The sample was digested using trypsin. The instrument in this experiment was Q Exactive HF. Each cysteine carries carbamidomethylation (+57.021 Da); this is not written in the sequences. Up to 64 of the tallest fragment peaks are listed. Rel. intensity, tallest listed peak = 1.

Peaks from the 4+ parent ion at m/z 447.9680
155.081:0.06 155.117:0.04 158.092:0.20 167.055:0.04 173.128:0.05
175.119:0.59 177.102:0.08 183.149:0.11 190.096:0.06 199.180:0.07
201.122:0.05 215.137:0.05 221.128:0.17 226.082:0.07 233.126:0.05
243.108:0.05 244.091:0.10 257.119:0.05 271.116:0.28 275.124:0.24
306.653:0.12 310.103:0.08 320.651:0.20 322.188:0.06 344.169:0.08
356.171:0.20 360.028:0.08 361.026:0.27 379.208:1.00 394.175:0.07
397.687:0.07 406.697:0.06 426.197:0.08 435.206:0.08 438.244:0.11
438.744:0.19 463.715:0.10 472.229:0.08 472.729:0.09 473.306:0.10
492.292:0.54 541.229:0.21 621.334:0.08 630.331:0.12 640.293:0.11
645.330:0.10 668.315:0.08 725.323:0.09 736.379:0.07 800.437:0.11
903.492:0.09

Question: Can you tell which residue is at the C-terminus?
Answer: Arginine, R.

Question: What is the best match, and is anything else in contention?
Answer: HHHEVATGGQNELGFR
P(correct): 99%

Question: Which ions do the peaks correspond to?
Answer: {"158.092": "y1-NH3", "175.119": "y1", "226.082": "int NE-H2O", "243.108": "int QN", "244.091": "int NE", "271.116": "b4^2+", "275.124": "b2", "320.651": "b5^2+", "322.188": "y2", "356.171": "b6^2+", "379.208": "y3", "394.175": "b3-H2O", "397.687": "b7-H2O^2+", "406.697": "b7^2+", "426.197": "b8-H2O^2+", "435.206": "b8^2+", "463.715": "b9^2+", "492.292": "y4", "541.229": "b4", "621.334": "y5", "640.293": "b5", "725.323": "b14-H2O^2+"}

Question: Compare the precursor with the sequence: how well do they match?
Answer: Error -1.3 ppm vs. calculated m/z 447.9686.

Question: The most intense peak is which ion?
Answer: Ion: y3. m/z: 379.208. Corresponds to the last 3 residues (GFR), charge 1+.